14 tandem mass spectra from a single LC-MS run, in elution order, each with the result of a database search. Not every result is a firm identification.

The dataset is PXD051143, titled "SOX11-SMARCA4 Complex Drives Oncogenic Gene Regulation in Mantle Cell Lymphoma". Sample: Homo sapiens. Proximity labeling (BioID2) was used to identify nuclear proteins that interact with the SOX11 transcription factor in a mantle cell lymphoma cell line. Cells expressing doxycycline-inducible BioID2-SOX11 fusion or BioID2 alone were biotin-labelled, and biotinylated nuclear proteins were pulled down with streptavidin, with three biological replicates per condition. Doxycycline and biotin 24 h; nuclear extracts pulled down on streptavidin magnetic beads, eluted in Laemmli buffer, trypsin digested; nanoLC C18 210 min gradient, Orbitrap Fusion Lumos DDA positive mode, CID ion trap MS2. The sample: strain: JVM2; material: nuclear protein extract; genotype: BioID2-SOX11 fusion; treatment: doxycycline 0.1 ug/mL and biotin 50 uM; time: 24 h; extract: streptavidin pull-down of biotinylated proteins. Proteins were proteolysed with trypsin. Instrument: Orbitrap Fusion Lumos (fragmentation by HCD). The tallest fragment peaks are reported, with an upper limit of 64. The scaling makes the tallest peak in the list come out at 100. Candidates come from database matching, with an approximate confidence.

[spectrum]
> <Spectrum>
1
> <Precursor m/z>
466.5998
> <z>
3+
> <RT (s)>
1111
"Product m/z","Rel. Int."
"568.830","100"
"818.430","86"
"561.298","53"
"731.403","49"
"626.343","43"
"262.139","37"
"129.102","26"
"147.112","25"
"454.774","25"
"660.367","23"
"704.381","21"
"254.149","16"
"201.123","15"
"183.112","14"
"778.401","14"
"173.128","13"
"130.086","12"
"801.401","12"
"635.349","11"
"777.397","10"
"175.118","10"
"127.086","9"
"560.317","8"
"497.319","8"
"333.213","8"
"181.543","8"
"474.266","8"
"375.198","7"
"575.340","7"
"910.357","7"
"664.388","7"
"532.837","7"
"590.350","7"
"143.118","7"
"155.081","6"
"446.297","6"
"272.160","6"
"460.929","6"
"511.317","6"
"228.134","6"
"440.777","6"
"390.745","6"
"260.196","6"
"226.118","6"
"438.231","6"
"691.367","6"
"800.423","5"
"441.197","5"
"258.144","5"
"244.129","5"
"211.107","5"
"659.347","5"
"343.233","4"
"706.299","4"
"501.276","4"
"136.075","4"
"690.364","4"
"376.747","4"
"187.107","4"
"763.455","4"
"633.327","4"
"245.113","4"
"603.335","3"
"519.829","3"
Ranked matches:
1. RRPTLGVQLDDK: 0.90
Formula: C59H104N20O19 | Matched intensity: 38% | Neutral mass: 1396.778 Da
Assignments:
m/z 147.112: y1
m/z 262.139: y2
m/z 390.745: b7²⁺
m/z 454.774: b8²⁺
m/z 568.830: b10²⁺
m/z 626.343: b11²⁺
m/z 129.102: y1-H2O
m/z 130.086: y1-NH3
m/z 244.129: y2-H2O
m/z 245.113: y2-NH3
m/z 664.388: b6-NH3
m/z 763.455: b7-NH3
m/z 560.317: b10-NH3²⁺
m/z 460.929: parent-NH3³⁺
m/z 254.149: int. TLG-H2O
m/z 272.160: int. TLG
Likely also present: INEEISVK [z=2] - b2 228.134, y3 333.213, y4 446.297, y5 575.340, y6 704.381

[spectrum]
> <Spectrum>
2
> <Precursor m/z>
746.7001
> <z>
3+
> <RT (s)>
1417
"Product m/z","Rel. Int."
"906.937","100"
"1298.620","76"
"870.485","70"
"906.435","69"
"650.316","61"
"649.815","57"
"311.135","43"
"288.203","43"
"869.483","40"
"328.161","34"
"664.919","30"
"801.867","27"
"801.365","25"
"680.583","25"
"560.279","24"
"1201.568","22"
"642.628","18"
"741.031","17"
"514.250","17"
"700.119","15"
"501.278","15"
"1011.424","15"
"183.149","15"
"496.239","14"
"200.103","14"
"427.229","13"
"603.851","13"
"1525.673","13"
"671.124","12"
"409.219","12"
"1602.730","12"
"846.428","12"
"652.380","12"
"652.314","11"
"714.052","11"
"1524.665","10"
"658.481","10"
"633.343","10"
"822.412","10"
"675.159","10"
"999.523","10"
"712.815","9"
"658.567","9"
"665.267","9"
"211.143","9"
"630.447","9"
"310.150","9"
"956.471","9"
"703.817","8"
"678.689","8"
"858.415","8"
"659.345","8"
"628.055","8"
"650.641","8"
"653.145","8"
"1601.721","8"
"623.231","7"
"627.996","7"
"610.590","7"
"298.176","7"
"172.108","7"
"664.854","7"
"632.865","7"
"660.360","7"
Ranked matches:
1. QAQVPISSEPPEEGEKEDLR: 0.90
Formula: C94H152N26O37 | Matched intensity: 55% | Neutral mass: 2237.078 Da
Assignments:
m/z 288.203: y2
m/z 660.360: y5
m/z 846.428: y7
m/z 1201.568: y10
m/z 1298.620: y11
m/z 649.815: y11²⁺
m/z 1601.721: y14
m/z 801.365: y14²⁺
m/z 906.435: y16²⁺
m/z 200.103: b2
m/z 328.161: b3
m/z 427.229: b4
m/z 310.150: b3-H2O
m/z 311.135: b3-NH3
m/z 409.219: b4-H2O
m/z 172.108: a2
m/z 741.031: parent-NH3³⁺
m/z 298.176: int. PIS
m/z 514.250: int. PISSE
m/z 650.316: y11²⁺ M+1
m/z 801.867: y14²⁺ M+1
m/z 906.937: y16²⁺ M+1
m/z 1602.730: y14 M+1

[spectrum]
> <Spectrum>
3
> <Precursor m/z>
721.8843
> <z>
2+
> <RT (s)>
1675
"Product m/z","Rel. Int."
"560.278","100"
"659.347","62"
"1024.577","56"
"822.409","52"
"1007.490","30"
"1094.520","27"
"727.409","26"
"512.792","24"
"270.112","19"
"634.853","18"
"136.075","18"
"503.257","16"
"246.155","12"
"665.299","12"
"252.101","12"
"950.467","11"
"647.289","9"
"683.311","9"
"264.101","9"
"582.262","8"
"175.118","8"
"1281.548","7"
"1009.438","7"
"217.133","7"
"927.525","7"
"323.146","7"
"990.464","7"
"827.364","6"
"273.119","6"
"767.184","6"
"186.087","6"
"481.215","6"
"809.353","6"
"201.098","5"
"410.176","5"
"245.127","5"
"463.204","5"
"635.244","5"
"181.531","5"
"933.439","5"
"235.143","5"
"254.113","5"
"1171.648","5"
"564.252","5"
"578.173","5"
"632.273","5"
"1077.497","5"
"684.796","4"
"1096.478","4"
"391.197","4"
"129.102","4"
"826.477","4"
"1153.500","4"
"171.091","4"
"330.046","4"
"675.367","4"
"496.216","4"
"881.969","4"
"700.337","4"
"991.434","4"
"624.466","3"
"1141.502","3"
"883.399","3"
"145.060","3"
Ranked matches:
1. SSPFPTVPTRPEK: 0.99
Formula: C65H103N17O20 | Matched intensity: 20% | Neutral mass: 1441.754 Da
Assignments:
m/z 727.409: y6
m/z 826.477: y7
m/z 927.525: y8
m/z 1024.577: y9
m/z 512.792: y9²⁺
m/z 1171.648: y10
m/z 634.853: y11²⁺
m/z 129.102: y1-H2O
m/z 254.113: b3-H2O

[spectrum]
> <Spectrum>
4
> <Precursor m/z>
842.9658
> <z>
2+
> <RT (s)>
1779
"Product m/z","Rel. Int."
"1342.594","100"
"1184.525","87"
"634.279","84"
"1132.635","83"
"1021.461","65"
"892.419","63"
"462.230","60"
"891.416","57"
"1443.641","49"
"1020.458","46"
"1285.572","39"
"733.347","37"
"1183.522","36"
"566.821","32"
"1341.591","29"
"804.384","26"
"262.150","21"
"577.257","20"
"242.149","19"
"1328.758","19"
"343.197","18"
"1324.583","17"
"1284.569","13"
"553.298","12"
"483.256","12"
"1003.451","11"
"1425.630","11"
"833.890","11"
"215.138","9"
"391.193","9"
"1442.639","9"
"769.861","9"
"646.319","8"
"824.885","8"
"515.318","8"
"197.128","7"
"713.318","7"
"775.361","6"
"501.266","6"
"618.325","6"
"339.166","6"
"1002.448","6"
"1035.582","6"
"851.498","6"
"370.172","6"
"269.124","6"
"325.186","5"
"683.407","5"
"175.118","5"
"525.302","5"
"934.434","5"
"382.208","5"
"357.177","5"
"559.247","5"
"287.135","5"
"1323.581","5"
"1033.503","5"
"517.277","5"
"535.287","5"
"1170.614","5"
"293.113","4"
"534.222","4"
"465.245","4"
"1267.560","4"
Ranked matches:
1. APSTPVPPSPAPAPGLTK: 0.90
Formula: C77H125N19O23 | Matched intensity: 15% | Neutral mass: 1683.917 Da
Assignments:
m/z 515.318: y5
m/z 683.407: y7
m/z 851.498: y9
m/z 1035.582: y11
m/z 1132.635: y12
m/z 566.821: y12²⁺
m/z 1328.758: y14
m/z 357.177: b4
m/z 553.298: b6
m/z 1170.614: b13
m/z 339.166: b4-H2O
m/z 535.287: b6-H2O
m/z 525.302: a6

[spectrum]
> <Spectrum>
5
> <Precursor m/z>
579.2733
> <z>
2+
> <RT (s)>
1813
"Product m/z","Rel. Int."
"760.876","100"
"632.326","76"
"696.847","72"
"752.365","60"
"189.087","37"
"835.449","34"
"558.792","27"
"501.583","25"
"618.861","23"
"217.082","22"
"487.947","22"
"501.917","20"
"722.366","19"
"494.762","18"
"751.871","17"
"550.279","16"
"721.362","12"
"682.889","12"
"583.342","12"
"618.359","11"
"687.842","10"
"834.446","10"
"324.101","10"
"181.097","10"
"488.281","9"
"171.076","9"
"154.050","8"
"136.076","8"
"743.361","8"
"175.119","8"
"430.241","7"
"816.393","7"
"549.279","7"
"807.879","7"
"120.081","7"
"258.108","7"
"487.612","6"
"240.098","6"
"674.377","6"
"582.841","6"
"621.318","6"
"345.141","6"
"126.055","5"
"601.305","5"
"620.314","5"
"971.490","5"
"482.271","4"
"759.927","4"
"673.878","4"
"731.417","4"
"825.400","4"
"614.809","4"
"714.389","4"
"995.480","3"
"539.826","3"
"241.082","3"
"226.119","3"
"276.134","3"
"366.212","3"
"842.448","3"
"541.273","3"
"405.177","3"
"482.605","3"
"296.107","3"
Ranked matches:
1. YC(+57.02)LTAPNYR: 0.90
Formula: C51H76N14O15S | Matched intensity: 7% | Neutral mass: 1156.532 Da
Assignments:
m/z 175.119: y1
m/z 549.279: y4
m/z 620.314: y5
m/z 721.362: y6
m/z 834.446: y7
m/z 324.101: b2
m/z 296.107: a2
m/z 136.076: Y immonium

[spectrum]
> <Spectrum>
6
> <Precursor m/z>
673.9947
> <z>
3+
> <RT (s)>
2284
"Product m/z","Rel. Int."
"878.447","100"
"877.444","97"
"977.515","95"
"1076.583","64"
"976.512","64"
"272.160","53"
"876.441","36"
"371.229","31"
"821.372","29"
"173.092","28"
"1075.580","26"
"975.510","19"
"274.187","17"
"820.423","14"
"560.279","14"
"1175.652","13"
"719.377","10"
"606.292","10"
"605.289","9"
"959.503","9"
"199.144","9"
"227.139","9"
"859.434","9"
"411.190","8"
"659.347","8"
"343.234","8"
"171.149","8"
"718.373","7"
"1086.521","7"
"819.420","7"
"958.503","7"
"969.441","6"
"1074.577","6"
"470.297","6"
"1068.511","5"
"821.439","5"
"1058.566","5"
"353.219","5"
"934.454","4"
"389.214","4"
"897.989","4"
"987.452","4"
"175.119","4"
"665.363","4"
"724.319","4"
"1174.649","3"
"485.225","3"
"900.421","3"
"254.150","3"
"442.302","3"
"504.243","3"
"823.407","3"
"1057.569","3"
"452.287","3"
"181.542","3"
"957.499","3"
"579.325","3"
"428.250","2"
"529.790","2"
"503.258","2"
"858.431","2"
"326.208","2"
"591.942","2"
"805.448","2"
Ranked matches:
1. IGYSHENVSVIPNC(+57.02)QFR: 0.90
Formula: C88H134N26O27S | Matched intensity: 8% | Neutral mass: 2018.962 Da
Assignments:
m/z 175.119: y1
m/z 724.319: y5
m/z 821.372: y6
m/z 411.190: y6²⁺
m/z 934.454: y7
m/z 900.421: b8
m/z 987.452: b9
m/z 1086.521: b10
m/z 969.441: b9-H2O
m/z 485.225: b9-H2O²⁺
m/z 1068.511: b10-H2O
Likely also present: TAVVVGTITDDVR [z=2] - b2 173.092, b3 272.160, y2 274.187, b4 371.229, y3 389.214, b5 470.297, y4 504.243, y5 605.289, y6 718.373, y7 819.420, y8 876.441, y9 975.510, y10 1074.577

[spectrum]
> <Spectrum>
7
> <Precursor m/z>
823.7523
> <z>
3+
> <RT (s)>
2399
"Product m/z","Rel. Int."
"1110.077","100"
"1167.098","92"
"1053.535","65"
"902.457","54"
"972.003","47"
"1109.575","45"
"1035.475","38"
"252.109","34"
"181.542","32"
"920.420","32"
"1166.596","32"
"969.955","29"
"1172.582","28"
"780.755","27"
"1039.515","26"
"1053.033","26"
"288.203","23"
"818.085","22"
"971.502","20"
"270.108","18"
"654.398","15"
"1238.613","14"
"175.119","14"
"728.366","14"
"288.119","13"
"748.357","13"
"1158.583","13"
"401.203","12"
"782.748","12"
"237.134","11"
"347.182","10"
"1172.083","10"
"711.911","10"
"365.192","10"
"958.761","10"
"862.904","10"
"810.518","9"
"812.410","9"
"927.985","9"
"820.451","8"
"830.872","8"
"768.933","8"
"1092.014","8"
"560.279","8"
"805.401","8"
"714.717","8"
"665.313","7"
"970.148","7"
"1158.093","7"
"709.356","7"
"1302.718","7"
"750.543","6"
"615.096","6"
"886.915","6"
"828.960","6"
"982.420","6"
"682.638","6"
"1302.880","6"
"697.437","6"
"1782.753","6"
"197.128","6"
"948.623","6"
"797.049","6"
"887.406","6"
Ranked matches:
1. HNLYSSESEDRNAGVILAPLQR: 0.90
Formula: C105H169N33O36 | Matched intensity: 32% | Neutral mass: 2468.235 Da
Assignments:
m/z 175.119: y1
m/z 697.437: y6
m/z 810.518: y7
m/z 654.398: y12²⁺
m/z 711.911: y13²⁺
m/z 927.985: y17²⁺
m/z 971.502: y18²⁺
m/z 1053.033: y19²⁺
m/z 1109.575: y20²⁺
m/z 1166.596: y21²⁺
m/z 252.109: b2
m/z 365.192: b3
m/z 886.915: b16²⁺
m/z 1158.093: y21-NH3²⁺
m/z 347.182: b3-H2O
m/z 818.085: parent-NH3³⁺
m/z 1110.077: y20²⁺ M+1

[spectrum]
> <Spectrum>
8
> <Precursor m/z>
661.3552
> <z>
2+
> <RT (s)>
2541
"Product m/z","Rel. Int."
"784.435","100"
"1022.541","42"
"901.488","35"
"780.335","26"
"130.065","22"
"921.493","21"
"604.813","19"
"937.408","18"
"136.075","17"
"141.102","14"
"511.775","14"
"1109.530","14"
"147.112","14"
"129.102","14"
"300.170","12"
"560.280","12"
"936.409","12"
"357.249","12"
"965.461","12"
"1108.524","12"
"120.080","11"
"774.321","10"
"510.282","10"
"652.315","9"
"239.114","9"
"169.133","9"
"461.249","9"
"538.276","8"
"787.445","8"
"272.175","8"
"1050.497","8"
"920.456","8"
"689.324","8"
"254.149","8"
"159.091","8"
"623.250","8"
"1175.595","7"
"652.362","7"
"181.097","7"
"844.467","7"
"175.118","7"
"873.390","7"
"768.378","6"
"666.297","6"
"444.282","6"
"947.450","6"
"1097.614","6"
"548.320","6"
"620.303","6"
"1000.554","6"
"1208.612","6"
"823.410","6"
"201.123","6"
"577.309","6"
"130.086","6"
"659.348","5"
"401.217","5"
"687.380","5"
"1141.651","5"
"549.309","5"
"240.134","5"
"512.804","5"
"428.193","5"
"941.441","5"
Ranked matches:
1. IWTHPGWSPLK: 0.99
Formula: C65H92N16O14 | Matched intensity: 48% | Neutral mass: 1320.696 Da
Assignments:
m/z 147.112: y1
m/z 357.249: y3
m/z 444.282: y4
m/z 687.380: y6
m/z 784.435: y7
m/z 921.493: y8
m/z 461.249: y8²⁺
m/z 1022.541: y9
m/z 511.775: y9²⁺
m/z 1208.612: y10
m/z 604.813: y10²⁺
m/z 300.170: b2
m/z 401.217: b3
m/z 538.276: b4
m/z 965.461: b8
m/z 1175.595: b10
m/z 129.102: y1-H2O
m/z 130.086: y1-NH3
m/z 947.450: b8-H2O
m/z 272.175: a2
m/z 510.282: a4
m/z 239.114: int. TH
m/z 428.193: int. PGWS
m/z 159.091: W immonium

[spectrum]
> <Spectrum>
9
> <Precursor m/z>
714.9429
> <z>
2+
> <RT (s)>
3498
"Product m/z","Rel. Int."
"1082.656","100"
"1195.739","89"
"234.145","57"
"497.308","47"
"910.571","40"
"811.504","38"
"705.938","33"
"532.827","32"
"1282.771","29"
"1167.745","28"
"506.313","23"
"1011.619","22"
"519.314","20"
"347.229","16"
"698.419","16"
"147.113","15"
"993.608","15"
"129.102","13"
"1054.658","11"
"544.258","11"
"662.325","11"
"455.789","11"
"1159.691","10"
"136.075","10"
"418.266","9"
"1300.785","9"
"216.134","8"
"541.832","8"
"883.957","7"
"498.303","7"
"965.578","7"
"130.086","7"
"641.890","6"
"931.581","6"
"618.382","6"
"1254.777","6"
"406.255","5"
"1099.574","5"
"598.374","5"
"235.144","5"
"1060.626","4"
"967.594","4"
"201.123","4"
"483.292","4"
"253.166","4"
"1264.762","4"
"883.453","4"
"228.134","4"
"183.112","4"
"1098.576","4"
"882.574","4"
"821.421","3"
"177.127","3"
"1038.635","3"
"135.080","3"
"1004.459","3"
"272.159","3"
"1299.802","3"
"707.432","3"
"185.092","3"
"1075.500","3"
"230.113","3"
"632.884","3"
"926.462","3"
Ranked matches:
1. IRVESLLVTAISK: 0.99
Formula: C64H117N17O19 | Matched intensity: 87% | Neutral mass: 1427.871 Da
Assignments:
m/z 147.113: y1
m/z 234.145: y2
m/z 347.229: y3
m/z 418.266: y4
m/z 519.314: y5
m/z 618.382: y6
m/z 931.581: y9
m/z 1060.626: y10
m/z 1159.691: y11
m/z 498.303: b4
m/z 698.419: b6
m/z 811.504: b7
m/z 406.255: b7²⁺
m/z 910.571: b8
m/z 455.789: b8²⁺
m/z 1011.619: b9
m/z 506.313: b9²⁺
m/z 1082.656: b10
m/z 541.832: b10²⁺
m/z 1195.739: b11
m/z 598.374: b11²⁺
m/z 1282.771: b12
m/z 641.890: b12²⁺
m/z 129.102: y1-H2O
m/z 130.086: y1-NH3
m/z 216.134: y2-H2O
m/z 253.166: b2-NH3
m/z 993.608: b9-H2O
m/z 497.308: b9-H2O²⁺
m/z 532.827: b10-H2O²⁺
m/z 1264.762: b12-H2O
m/z 632.884: b12-H2O²⁺
m/z 882.574: a8
m/z 1054.658: a10
m/z 1167.745: a11
m/z 1254.777: a12
m/z 705.938: parent-H2O²⁺
m/z 183.112: int. SL-H2O
m/z 201.123: int. SL
m/z 272.159: int. VTA

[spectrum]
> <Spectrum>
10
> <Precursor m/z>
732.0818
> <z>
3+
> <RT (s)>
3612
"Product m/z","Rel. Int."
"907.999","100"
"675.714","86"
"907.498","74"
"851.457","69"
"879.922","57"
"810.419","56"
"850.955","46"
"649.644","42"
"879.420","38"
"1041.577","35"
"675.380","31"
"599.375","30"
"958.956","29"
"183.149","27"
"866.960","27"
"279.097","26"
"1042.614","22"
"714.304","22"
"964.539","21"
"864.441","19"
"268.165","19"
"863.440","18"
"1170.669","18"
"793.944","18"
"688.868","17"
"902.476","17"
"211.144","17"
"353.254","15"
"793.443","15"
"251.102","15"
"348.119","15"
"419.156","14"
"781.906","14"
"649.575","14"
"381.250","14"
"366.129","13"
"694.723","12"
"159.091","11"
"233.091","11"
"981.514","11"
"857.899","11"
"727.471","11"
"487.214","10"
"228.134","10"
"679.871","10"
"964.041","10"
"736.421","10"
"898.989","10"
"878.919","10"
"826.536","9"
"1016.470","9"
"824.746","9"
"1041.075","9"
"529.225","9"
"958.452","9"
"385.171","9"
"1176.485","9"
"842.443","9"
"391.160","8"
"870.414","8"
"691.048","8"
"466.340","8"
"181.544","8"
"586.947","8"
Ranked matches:
1. IGPILDNSTLQSEVKPILEK: 0.99
Formula: C98H168N24O32 | Matched intensity: 41% | Neutral mass: 2193.224 Da
Assignments:
m/z 599.375: y5
m/z 727.471: y6
m/z 826.536: y7
m/z 1042.614: y9
m/z 1170.669: y10
m/z 736.421: y13²⁺
m/z 793.443: y14²⁺
m/z 850.955: y15²⁺
m/z 907.498: y16²⁺
m/z 964.041: y17²⁺
m/z 675.380: y18³⁺
m/z 1041.075: y19²⁺
m/z 268.165: b3
m/z 381.250: b4
m/z 842.443: y15-NH3²⁺
m/z 898.989: y16-NH3²⁺
m/z 353.254: a4
m/z 793.944: y14²⁺ M+1
m/z 851.457: y15²⁺ M+1
m/z 907.999: y16²⁺ M+1
m/z 964.539: y17²⁺ M+1

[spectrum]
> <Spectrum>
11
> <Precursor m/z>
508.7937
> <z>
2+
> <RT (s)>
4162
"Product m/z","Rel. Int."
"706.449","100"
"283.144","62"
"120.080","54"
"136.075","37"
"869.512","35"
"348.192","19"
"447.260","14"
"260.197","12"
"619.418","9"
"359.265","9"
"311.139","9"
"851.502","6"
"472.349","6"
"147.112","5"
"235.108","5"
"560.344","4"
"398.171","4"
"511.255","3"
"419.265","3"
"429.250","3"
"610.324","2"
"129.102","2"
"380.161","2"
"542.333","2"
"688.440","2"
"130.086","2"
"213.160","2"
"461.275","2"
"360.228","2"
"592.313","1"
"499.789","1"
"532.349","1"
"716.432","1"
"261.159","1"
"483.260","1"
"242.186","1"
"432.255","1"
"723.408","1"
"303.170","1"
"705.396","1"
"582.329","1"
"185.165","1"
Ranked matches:
1. FYSFLVLK: 0.99
Formula: C53H77N9O11 | Matched intensity: 94% | Neutral mass: 1015.573 Da
Assignments:
m/z 147.112: y1
m/z 260.197: y2
m/z 359.265: y3
m/z 472.349: y4
m/z 619.418: y5
m/z 706.449: y6
m/z 869.512: y7
m/z 311.139: b2
m/z 398.171: b3
m/z 129.102: y1-H2O
m/z 130.086: y1-NH3
m/z 242.186: y2-H2O
m/z 688.440: y6-H2O
m/z 851.502: y7-H2O
m/z 380.161: b3-H2O
m/z 283.144: a2
m/z 499.789: parent-H2O²⁺
m/z 185.165: int. LV-CO
m/z 213.160: int. LV
m/z 235.108: int. SF
m/z 261.159: int. FL
m/z 348.192: int. SFL
m/z 360.228: int. FLV
m/z 447.260: int. SFLV
m/z 511.255: int. YSFL
m/z 120.080: F immonium
m/z 136.075: Y immonium

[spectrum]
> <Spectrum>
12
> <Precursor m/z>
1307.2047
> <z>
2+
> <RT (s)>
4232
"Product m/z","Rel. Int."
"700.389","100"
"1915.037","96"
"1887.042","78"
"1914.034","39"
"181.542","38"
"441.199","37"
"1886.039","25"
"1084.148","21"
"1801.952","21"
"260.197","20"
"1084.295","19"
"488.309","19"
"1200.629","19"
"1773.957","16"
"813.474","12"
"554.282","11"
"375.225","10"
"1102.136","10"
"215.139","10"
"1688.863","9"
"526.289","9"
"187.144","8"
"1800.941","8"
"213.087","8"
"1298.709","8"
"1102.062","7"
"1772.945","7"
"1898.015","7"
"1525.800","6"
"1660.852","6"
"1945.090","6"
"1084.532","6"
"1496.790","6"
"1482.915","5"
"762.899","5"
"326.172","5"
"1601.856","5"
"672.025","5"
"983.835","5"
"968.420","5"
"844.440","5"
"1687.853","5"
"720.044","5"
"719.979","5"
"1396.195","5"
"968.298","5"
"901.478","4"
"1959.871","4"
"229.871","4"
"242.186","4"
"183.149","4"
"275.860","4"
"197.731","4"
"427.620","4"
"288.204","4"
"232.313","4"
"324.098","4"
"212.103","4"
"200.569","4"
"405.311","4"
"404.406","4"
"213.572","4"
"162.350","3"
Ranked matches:
1. TLVQNNC(+57.02)LTRPNIYLIPDIDLK: 0.90
Formula: C116H193N31O35S | Matched intensity: 44% | Neutral mass: 2612.395 Da
Assignments:
m/z 260.197: y2
m/z 375.225: y3
m/z 488.309: y4
m/z 700.389: y6
m/z 813.474: y7
m/z 215.139: b2
m/z 1200.629: b10
m/z 762.899: b13²⁺
m/z 1687.853: b14
m/z 844.440: b14²⁺
m/z 1800.941: b15
m/z 1914.034: b16
m/z 242.186: y2-H2O
m/z 187.144: a2
m/z 1772.945: a15
m/z 1886.039: a16
m/z 1298.709: parent-NH3²⁺
m/z 326.172: int. IPD
m/z 441.199: int. PDID
m/z 554.282: int. PDIDL
m/z 1688.863: b14 M+1

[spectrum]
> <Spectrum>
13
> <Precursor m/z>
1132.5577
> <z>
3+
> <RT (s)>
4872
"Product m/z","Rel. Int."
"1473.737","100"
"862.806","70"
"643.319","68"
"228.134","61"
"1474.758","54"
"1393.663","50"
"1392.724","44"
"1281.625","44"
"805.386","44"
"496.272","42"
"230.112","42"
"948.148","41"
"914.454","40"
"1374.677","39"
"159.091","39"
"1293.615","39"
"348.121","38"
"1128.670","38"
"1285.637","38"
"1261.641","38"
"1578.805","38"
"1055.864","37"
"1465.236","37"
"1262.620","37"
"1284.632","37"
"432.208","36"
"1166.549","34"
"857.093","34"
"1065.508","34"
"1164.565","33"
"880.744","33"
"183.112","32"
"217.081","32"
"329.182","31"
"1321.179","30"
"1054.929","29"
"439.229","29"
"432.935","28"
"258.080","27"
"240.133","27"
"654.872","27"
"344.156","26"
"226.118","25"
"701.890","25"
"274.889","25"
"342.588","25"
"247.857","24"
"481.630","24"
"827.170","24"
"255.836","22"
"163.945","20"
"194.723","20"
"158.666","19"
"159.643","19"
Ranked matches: unknown
Neutral mass: 3394.651 Da

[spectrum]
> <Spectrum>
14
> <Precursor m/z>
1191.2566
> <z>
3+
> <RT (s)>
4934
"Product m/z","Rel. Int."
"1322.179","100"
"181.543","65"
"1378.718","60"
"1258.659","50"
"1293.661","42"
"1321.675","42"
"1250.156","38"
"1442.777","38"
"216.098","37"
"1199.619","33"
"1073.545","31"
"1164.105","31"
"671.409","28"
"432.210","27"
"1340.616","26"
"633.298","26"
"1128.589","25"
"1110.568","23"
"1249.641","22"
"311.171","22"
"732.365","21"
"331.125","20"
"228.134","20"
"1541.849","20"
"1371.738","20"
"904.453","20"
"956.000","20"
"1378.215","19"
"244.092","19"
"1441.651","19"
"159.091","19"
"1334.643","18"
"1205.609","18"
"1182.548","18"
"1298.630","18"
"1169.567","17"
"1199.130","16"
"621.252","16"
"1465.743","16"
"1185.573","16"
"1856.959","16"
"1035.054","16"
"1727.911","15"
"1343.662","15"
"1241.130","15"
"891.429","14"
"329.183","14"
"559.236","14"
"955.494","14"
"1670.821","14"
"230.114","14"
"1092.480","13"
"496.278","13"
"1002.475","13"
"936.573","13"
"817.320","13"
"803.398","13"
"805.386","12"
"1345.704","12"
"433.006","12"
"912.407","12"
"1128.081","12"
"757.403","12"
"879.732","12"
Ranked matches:
1. SQDLDEELGSTAAGEIVEADVAIGKGDETPLTNVK: 0.99
Formula: C150H247N39O61 | Matched intensity: 47% | Neutral mass: 3570.748 Da
Assignments:
m/z 671.409: y6
m/z 1073.545: y10
m/z 1258.659: y12
m/z 1371.738: y13
m/z 1442.777: y14
m/z 1541.849: y15
m/z 1727.911: y17
m/z 1856.959: y18
m/z 1035.054: y20²⁺
m/z 1128.081: y22²⁺
m/z 1199.130: y24²⁺
m/z 1249.641: y25²⁺
m/z 1321.675: y27²⁺
m/z 1378.215: y28²⁺
m/z 216.098: b2
m/z 331.125: b3
m/z 559.236: b5
m/z 817.320: b7
m/z 1241.130: y25-NH3²⁺
m/z 1185.573: parent-NH3³⁺
m/z 311.171: int. LTN-H2O
m/z 329.183: int. LTN
m/z 1128.589: y22²⁺ M+1
m/z 1322.179: y27²⁺ M+1
m/z 1378.718: y28²⁺ M+1